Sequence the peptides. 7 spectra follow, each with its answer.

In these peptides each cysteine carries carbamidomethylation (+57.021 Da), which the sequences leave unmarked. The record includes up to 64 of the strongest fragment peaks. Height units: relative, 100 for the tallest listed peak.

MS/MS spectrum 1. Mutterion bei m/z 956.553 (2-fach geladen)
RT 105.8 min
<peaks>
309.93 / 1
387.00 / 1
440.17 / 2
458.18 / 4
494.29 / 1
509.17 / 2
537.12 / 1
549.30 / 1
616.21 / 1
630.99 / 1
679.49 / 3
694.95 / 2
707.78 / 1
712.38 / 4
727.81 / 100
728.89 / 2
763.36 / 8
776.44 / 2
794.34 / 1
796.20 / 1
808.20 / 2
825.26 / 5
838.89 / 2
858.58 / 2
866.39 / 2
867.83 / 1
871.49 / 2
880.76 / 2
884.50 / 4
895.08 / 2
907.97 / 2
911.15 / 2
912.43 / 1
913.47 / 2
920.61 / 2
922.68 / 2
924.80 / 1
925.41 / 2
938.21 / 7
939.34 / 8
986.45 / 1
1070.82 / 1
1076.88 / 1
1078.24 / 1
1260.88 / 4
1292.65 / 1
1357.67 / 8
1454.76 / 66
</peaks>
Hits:
  VTWAPPPSIELTNLLVR[Label:13C(6)], probability 90%
Calculated monoisotopic mass: 1911.0925 Da
Protein's organism: Mus musculus
Order not fixed by the main ion series: V1-W3, P7-R17
Peak labels:
1260.88: y_11
1357.67: y_12
679.49: y_12(2+)
1454.76: y_13
727.81: y_13(2+)
763.36: y_14(2+)
458.18: b_4
440.17: b_4-H2O

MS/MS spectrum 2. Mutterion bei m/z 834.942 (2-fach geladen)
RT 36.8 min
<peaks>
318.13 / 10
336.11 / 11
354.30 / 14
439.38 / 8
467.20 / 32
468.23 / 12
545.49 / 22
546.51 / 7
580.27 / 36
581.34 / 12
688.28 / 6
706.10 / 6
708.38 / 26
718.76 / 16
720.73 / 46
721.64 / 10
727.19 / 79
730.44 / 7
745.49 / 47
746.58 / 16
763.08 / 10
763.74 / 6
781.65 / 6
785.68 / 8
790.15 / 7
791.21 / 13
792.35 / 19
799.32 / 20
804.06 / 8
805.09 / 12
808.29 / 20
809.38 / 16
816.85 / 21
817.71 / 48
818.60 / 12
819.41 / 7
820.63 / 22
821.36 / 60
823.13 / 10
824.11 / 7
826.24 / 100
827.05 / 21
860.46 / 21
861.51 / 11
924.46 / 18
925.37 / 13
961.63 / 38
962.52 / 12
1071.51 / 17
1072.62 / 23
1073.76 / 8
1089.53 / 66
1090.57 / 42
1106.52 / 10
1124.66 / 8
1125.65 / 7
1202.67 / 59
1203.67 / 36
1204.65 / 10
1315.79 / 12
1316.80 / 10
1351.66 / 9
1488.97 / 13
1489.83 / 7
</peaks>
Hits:
  SEHLIQTDTVNLHR[Label:13C(6)], probability 99%
Calculated monoisotopic mass: 1667.8687 Da
Protein's organism: Mus musculus
Order not fixed by the main ion series: S1-E2, T9-V10, N11-L12, H13-R14
Peak labels:
318.13: y_2
745.49: y_6
860.46: y_7
961.63: y_8
1089.53: y_9
1202.67: y_10
1315.79: y_11
727.19: y_12(2+)
467.20: b_4
580.27: b_5
708.38: b_6
924.46: b_8
1124.66: b_10
1351.66: b_12
1071.51: y_9-H2O
1072.62: y_9-NH3
336.11: b_3-H2O
792.35: b_7-NH3
1106.52: b_10-H2O
439.38: a_4
545.49: y_9(2+) or y_4
826.24: precursor-H2O(2+)
468.23: b_4+i
581.34: b_5+i
746.58: y_6+i
861.51: y_7+i
925.37: b_8+i
962.52: y_8+i
1073.76: y_9-NH3+i
1090.57: y_9+i
1203.67: y_10+i
1316.80: y_11+i

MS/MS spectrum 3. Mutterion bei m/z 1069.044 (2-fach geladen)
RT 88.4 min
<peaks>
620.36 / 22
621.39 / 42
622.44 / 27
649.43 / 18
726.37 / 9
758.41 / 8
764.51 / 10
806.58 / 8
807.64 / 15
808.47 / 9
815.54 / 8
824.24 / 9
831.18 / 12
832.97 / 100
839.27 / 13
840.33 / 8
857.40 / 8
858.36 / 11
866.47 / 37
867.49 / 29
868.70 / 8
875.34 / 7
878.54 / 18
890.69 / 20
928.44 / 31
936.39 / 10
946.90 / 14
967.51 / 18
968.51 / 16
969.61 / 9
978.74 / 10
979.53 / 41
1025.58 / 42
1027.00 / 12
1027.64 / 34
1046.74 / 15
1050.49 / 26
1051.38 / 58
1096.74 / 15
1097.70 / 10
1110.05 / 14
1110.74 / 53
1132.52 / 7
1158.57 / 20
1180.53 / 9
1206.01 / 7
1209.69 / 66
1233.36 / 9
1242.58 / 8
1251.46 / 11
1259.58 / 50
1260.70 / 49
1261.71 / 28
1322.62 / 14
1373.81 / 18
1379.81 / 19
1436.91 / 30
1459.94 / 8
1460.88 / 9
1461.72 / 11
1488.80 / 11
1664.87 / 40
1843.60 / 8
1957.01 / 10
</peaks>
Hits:
  MLLDPMGGIVMTNDGNAILR[Label:13C(6)], probability 99%
Calculated monoisotopic mass: 2136.0837 Da
Protein's organism: Mus musculus
Order not fixed by the main ion series: M1-L3, P5-M6, G15-L19
Peak labels:
649.43: y_6
764.51: y_7
878.54: y_8
979.53: y_9
1110.74: y_10
1209.69: y_11
1322.62: y_12
1379.81: y_13
1436.91: y_14
1664.87: y_16
832.97: y_16(2+)
890.69: y_17(2+)
758.41: b_7
815.54: b_8
928.44: b_9
1027.64: b_10
1158.57: b_11
1259.58: b_12
1373.81: b_13
1488.80: b_14
1957.01: b_19
1242.58: b_12-NH3
1260.70: b_12+i

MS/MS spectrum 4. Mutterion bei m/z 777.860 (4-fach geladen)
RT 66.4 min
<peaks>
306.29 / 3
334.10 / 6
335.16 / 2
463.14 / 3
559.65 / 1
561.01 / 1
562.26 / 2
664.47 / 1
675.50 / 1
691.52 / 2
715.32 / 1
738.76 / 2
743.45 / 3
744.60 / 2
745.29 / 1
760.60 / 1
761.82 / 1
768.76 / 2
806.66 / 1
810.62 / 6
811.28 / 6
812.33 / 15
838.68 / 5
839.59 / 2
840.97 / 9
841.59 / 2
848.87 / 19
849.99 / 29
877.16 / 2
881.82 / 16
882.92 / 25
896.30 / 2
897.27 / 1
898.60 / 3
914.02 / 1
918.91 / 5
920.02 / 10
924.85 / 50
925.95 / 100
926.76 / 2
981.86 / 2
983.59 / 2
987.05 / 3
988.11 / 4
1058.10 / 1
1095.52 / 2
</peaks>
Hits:
  FWEVISDEHGIDPTGSYHGDSDLQLER[Label:13C(6)], probability 90%
Calculated monoisotopic mass: 3107.4204 Da
Order not fixed by the main ion series: F1-W2, S6-I11, P13-R27
Peak labels:
840.97: y_15(2+)
898.60: y_16(2+)
812.33: y_22(3+)
849.99: y_23(3+)
882.92: y_24(3+)
925.95: y_25(3+)
334.10: b_2
463.14: b_3
562.26: b_4
920.02: y_25-H2O(3+)
306.29: a_2

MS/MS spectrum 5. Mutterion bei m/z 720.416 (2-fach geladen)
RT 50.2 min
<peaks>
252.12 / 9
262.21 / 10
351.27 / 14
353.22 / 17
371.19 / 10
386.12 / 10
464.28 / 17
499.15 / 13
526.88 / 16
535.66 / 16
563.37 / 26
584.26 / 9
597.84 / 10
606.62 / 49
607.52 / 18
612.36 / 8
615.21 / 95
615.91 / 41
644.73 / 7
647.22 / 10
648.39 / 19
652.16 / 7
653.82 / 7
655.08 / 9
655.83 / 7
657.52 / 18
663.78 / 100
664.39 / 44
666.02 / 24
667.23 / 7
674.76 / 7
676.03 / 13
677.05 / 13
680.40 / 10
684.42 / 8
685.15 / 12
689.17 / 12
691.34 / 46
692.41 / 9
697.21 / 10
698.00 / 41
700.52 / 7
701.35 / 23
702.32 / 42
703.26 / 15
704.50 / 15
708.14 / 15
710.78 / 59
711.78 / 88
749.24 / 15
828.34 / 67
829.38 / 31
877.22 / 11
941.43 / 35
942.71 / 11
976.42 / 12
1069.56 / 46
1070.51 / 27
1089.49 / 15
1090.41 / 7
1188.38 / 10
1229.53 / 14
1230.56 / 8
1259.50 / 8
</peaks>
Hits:
  LPCQLHQVIVAR[Label:13C(6)], probability 99%
Calculated monoisotopic mass: 1438.8174 Da
Protein's organism: Mus musculus
Order not fixed by the main ion series: none
Peak labels:
252.12: y_2
351.27: y_3
464.28: y_4
563.37: y_5
691.34: y_6
828.34: y_7
941.43: y_8
1069.56: y_9
1229.53: y_10
615.21: y_10(2+)
663.78: y_11(2+)
371.19: b_3
499.15: b_4
612.36: b_5
749.24: b_6
877.22: b_7
976.42: b_8
1089.49: b_9
1188.38: b_10
1259.50: b_11
353.22: b_3-H2O
584.26: a_5
711.78: precursor-H2O(2+)
692.41: y_6+i
829.38: y_7+i
1070.51: y_9+i
1090.41: b_9+i
1230.56: y_10+i

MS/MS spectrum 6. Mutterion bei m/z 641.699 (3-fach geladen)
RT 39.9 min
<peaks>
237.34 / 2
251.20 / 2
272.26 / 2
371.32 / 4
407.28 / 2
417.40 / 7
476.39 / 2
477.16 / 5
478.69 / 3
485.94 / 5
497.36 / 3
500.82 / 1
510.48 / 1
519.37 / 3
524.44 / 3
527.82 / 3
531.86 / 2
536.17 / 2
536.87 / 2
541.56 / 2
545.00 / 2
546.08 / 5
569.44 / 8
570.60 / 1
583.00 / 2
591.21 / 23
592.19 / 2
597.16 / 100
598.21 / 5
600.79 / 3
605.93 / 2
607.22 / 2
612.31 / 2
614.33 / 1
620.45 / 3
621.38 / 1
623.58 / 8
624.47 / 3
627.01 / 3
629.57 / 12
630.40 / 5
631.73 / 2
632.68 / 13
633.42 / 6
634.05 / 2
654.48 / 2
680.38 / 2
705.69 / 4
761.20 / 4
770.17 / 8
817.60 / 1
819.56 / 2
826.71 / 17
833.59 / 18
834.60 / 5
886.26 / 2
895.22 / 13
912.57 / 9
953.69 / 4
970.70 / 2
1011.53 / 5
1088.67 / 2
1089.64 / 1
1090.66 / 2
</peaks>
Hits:
  K[Label:13C(6)]HLEINPDHPIVETLR[Label:13C(6)], probability 99%
Calculated monoisotopic mass: 1922.0777 Da
Protein's organism: Mus musculus
Order not fixed by the main ion series: I5-N6, P7-D8, P10-I11, E13-R16
Peak labels:
524.44: y_4
623.58: y_5
833.59: y_7
417.40: y_7(2+)
485.94: y_8(2+)
705.69: y_12(2+)
770.17: y_13(2+)
826.71: y_14(2+)
895.22: y_15(2+)
597.16: y_15(3+)
272.26: b_2
371.32: b_6(2+)
953.69: b_8
497.36: b_4-NH3
624.47: y_5+i
834.60: y_7+i

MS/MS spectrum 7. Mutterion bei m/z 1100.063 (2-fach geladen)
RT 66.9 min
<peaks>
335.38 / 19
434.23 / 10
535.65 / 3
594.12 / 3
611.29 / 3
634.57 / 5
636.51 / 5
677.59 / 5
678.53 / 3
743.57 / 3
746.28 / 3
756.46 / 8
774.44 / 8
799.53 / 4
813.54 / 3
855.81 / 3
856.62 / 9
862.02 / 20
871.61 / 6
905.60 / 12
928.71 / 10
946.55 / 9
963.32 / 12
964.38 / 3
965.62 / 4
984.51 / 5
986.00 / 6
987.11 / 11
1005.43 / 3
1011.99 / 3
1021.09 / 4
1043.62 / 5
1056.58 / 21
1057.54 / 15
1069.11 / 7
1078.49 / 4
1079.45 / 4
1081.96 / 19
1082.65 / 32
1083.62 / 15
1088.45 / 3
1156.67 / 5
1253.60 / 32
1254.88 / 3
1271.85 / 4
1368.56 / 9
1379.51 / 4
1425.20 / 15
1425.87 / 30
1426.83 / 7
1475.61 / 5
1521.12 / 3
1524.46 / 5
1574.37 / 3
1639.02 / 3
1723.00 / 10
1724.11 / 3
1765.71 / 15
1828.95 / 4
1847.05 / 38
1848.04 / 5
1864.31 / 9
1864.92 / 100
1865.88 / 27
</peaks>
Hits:
  IIYSPTVGDPIDEYTTVPGR[Label:13C(6)], probability 99%
Calculated monoisotopic mass: 2198.1202 Da
Protein's organism: Mus musculus
Order not fixed by the main ion series: P5-V7, P10-D12, P18-R20
Peak labels:
335.38: y_3
434.23: y_4
636.51: y_6
799.53: y_7
1253.60: y_11
1368.56: y_12
1425.87: y_13
1723.00: y_16
862.02: y_16(2+)
905.60: y_17(2+)
987.11: y_18(2+)
774.44: b_7
946.55: b_9
1271.85: b_12
1765.71: b_16
1864.92: b_17
756.46: b_7-H2O
1847.05: b_17-H2O
928.71: y_8 or b_9-H2O
1426.83: y_13+i
1724.11: y_16+i
1848.04: b_17-H2O+i
1865.88: b_17+i

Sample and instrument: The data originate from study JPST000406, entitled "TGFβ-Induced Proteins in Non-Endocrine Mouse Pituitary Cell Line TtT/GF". Sample from Mus musculus. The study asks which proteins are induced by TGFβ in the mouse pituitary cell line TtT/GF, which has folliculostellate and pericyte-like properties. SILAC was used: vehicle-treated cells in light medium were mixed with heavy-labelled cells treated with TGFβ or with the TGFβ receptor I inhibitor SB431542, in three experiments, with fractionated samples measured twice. Protease for the digest: trypsin. Instrument: LTQ Orbitrap. MS2 resolution: low (0.5 m/z tolerance).